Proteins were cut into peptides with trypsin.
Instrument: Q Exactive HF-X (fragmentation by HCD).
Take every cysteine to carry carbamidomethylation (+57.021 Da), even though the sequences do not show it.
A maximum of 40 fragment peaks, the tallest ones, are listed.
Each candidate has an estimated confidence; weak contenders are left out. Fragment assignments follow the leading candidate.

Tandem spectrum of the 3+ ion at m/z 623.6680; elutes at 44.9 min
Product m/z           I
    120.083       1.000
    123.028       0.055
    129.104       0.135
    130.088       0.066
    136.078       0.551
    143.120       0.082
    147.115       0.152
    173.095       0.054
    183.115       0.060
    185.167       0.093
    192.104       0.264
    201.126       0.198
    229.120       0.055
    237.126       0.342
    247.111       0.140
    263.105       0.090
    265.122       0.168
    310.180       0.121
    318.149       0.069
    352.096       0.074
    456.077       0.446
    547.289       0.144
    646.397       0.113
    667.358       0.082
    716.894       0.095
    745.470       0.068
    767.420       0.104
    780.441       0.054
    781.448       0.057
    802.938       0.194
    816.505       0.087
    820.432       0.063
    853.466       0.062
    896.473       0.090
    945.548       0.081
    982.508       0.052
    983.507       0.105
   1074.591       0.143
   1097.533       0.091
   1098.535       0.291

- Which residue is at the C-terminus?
  Lysine, i.e. K.

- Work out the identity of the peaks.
  y1-H2O = 129.10 | y1-NH3 = 130.09 | immonium Y = 136.08 | y1 = 147.12 | a2 = 237.13 | b2-H2O = 247.11 | b2 = 265.12 | b3-H2O = 318.15 | y6 = 646.40 | y14 2+ = 716.89 | y7 = 745.47 | y15 2+ = 767.42 | y16 2+ = 802.94 | y8 = 816.51 | y17 2+ = 853.47 | y9 = 945.55 | y10 = 1074.59

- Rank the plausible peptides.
  YTATGTTVEEAVSNGLKK (99%)

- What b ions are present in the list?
  b2.

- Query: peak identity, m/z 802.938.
  Ion y16 2+ is the peak at m/z 802.938: the last 16 residues (ATGTTVEEAVSNGLKK), charge 2+.